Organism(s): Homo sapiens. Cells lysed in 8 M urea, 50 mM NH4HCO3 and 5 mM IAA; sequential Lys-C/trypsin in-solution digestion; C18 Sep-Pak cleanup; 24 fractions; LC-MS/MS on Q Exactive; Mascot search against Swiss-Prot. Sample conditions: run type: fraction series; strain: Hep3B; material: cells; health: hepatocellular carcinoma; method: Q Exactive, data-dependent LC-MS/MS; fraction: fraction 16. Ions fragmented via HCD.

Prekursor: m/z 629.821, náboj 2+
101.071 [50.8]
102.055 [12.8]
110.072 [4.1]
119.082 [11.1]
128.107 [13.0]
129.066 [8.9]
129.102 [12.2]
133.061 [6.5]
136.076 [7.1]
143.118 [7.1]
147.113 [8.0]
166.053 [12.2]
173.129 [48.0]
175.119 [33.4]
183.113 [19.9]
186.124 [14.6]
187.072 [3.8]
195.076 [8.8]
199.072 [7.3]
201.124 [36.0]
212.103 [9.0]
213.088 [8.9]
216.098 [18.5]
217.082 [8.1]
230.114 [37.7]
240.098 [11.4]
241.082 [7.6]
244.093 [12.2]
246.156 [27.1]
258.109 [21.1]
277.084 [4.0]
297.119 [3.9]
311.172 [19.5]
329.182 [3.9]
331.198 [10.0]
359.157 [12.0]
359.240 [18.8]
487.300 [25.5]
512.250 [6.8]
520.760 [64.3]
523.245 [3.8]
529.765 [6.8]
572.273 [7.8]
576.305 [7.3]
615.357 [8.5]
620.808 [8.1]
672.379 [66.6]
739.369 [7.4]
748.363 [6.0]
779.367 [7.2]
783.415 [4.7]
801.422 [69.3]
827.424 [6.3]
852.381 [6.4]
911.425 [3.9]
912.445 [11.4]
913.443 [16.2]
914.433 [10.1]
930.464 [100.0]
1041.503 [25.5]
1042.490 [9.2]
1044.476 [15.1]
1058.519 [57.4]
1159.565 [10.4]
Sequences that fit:
1) VTQEEGQQLAR, 99%
Modified residues: none
Elemental formula: C51H87N17O20
Taxon: Homo sapiens
Order not fixed by the main ion series: none
Marked peaks: 101.071 -> imm Q; 102.055 -> imm E; 173.129 -> a2; 175.119 -> y1; 183.113 -> b2-H2O; 187.072 -> internal EG; 201.124 -> b2; 212.103 -> internal TQ-H2O; 230.114 -> internal TQ; 240.098 -> internal QE-H2O; 246.156 -> y2; 258.109 -> internal QE; 311.172 -> b3-H2O; 329.182 -> b3; 359.157 -> internal TQE; 359.240 -> y3; 487.300 -> y4; 520.760 -> y9-H2O++; 529.765 -> y9++; 615.357 -> y5; 672.379 -> y6; 783.415 -> y7-H2O; 801.422 -> y7; 912.445 -> y8-H2O; 913.443 -> y8-NH3; 930.464 -> y8; 1041.503 -> y9-NH3; 1058.519 -> y9; 1159.565 -> y10